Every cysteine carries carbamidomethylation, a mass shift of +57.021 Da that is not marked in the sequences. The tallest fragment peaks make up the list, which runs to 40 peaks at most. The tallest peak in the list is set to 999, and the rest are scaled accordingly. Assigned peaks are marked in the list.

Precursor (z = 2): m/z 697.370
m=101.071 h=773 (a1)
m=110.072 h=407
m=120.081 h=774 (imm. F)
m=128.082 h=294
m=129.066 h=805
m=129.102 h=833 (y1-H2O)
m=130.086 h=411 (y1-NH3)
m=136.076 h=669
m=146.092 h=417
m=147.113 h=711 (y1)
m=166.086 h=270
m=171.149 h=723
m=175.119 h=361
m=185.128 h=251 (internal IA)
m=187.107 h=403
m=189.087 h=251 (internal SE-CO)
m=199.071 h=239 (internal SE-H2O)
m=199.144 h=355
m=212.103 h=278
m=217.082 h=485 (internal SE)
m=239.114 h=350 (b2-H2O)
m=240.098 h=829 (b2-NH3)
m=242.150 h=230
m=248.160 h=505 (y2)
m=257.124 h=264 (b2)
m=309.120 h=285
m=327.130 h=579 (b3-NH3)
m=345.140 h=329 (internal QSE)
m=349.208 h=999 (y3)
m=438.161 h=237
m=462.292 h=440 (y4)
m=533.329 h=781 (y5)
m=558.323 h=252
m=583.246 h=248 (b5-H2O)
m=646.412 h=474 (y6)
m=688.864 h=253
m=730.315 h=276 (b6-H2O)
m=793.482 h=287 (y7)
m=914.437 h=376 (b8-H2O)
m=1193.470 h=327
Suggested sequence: QQSEQFIAITTK (99%)
Mods: none | Monoisotopic mass: 1392.7249 Da | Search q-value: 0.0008 | Precursor neutral mass: 1392.725 Da | Order taken from the database: S3-Q5

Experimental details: organism=Synechococcus elongatus PCC 7942 = FACHB-805. Sample details: strain: PCC 7942; material: isolated thylakoid membranes; genotype: wild type; medium: BG11; treatment: growth light (40 µmol photons m-2 s-1); time: 14 days. The digest was prepared with trypsin. Run on Q Exactive.